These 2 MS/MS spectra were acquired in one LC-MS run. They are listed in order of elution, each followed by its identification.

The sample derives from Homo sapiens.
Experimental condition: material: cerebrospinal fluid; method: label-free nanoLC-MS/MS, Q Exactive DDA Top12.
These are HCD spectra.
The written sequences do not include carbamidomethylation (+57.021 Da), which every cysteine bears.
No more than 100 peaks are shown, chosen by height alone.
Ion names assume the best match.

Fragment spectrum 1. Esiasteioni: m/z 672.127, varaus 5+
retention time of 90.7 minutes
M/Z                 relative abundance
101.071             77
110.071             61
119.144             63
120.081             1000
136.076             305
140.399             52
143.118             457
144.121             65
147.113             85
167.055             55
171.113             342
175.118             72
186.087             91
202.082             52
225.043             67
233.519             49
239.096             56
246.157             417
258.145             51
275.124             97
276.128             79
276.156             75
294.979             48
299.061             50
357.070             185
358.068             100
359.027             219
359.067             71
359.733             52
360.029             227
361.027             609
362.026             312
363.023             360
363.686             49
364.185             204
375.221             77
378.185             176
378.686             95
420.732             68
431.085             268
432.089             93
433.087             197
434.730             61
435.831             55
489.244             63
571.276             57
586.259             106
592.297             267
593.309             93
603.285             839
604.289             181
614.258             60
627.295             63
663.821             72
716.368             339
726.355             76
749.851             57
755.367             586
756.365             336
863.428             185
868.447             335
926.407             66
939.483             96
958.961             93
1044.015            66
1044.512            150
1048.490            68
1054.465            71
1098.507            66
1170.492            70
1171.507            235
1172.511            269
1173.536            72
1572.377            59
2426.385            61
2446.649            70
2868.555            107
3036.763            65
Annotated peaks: Imm-Q at 101.07 | Imm-H at 110.07 | Imm-F at 120.08 | Imm-Y at 136.08 | internal-LG-CO at 143.12 | internal-LG-CO+i at 144.12 | internal-LG at 171.11 | y1 at 175.12 | internal-AN at 186.09 | internal-NS at 202.08 | y2 at 246.16 | internal-GLS at 258.15 | b2 at 275.12 | b6^2 at 378.19 | b6^2+i at 378.69 | b7^2 at 434.73 | y4 at 489.24 | y5-NH3 at 586.26 | b5 at 592.30 | y5 at 603.29 | y5+i at 604.29 | b12^2 at 663.82 | y6 at 716.37 | b6 at 755.37 | b6+i at 756.37 | y7 at 863.43 | b7 at 868.45 | b8 at 939.48 | y17^2 at 958.96 | y19^2 at 1044.02 | y19^2+i at 1044.51
Matches:
1) HHLGFYIANSEGLSSNCHGLLGQFLNQDAR selected as M+1 - 85%

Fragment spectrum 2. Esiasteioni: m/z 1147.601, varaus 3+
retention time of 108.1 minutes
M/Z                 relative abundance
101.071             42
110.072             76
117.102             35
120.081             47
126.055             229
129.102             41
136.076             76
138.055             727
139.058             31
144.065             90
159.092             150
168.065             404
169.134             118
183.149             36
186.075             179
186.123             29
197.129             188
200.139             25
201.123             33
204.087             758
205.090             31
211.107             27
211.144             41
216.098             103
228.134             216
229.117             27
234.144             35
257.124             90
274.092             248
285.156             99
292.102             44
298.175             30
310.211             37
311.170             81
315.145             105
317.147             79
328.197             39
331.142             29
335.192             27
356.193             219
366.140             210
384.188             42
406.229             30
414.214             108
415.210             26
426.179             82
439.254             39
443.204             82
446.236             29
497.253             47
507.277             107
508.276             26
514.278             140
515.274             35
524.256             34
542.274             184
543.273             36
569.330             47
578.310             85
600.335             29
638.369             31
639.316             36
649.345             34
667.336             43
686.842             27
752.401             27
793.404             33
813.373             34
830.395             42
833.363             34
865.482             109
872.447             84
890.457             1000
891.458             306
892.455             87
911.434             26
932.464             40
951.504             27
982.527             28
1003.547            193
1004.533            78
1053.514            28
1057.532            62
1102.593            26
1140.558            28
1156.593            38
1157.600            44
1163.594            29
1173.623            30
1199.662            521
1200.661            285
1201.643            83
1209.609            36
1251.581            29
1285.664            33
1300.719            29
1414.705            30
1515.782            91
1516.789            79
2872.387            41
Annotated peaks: Imm-Q at 101.07 | y1-H2O at 129.10 | Imm-Y at 136.08 | y3-H2O^2 at 159.09 | a2 at 200.14 | b2-NH3 at 211.11 | internal-GSA at 216.10 | b2 at 228.13 | y2 at 234.14 | internal-QGA at 257.12 | b3 at 285.16 | internal-TPV at 298.18 | internal-PVL at 310.21 | internal-GAW at 315.15 | internal-TNT at 317.15 | a4 at 328.20 | y3 at 335.19 | b4 at 356.19 | internal-PGSAA at 384.19 | y4 at 406.23 | internal-PLID at 439.25 | internal-QGAW at 443.20 | y5 at 507.28 | y5+i at 508.28 | a5 at 514.28 | b5-H2O at 524.26 | b5 at 542.27 | b5+i at 543.27 | y6 at 578.31 | y13^2 at 600.34 | b6 at 639.32 | y7 at 649.35 | internal-PLIDNN at 667.34 | b7 at 752.40 | y9 at 793.40 | b8 at 865.48 | y10-H2O at 872.45 | y10 at 890.46 | y10+i at 891.46 | y10+2i at 892.46 | y11 at 1003.55 | y12 at 1102.59 | y23^2 at 1173.62 | y13 at 1199.66 | y13+i at 1200.66 | y14 at 1300.72 | y16 at 1515.78 | y16+i at 1516.79
Matches:
1) VQGAWPLIDNNYLNVQVTNTPVLPGSAATATSK selected as M+1 - 85%